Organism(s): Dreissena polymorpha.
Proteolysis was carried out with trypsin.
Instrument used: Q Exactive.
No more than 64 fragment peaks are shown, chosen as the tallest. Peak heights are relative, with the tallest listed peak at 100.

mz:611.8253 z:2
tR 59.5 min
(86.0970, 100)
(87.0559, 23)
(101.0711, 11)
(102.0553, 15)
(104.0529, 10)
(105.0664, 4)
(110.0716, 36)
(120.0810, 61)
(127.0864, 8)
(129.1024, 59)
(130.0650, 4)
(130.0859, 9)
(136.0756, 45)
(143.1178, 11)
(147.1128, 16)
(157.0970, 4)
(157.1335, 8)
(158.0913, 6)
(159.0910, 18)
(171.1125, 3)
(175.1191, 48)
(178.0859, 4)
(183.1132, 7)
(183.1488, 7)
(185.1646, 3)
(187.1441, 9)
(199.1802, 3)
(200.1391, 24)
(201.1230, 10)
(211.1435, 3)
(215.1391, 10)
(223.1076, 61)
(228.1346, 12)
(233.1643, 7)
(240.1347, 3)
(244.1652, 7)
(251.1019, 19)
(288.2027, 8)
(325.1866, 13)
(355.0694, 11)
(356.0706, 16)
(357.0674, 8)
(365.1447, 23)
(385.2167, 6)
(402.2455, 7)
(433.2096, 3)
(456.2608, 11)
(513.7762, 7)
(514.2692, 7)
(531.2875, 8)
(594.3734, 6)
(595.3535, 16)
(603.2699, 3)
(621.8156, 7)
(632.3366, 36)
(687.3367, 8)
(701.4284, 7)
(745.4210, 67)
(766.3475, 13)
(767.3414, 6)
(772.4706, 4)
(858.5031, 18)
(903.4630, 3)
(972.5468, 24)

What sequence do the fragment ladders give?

With a charge of 2+, the precursor at m/z 611.8253 amounts to 1221.636 Da as a neutral molecule.

From the C-terminus, the y series, with water plus one proton (19.018) as its origin:
y1 175.1191: +156.1013 = R
y2 288.2027: +113.0836 = L/I
y3 402.2455: +114.0428 = N
y4 531.2875: +129.0420 = E
y5 632.3366: +101.0491 = T
y6 745.4210: +113.0844 = L/I
y7 858.5031: +113.0821 = L/I
y8 972.5468: +114.0437 = N
Step from the final y ion to the whole peptide (MH+): 250.10 = a gap (could be S + Y, in either order)

b series read N-terminus first; origin at a proton (1.007):
b2 251.1019: +250.0946 = a gap (could be S + Y, in either order)
b3 365.1447: +114.0428 = N

What the steps support is [250.0946]NLLTENLR; they leave the rest open. Read L as L or I.

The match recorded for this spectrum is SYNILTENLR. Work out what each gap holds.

250.0946 Da is SY, whose residues add up to 250.095.
Peptide mass: 1221.635 Da (calculated).

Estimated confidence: 99%
Peak assignments:
86.0970	immonium L/I
87.0559	immonium N
102.0553	immonium E
136.0756	immonium Y
158.0913	y1-NH3
175.1191	y1
187.1441	int. LT-CO
200.1391	int. NI-CO
215.1391	int. LT
223.1076	a2
228.1346	int. NI
251.1019	b2
288.2027	y2
365.1447	b3
385.2167	y3-NH3
402.2455	y3
531.2875	y4
632.3366	y5
745.4210	y6
858.5031	y7
972.5468	y8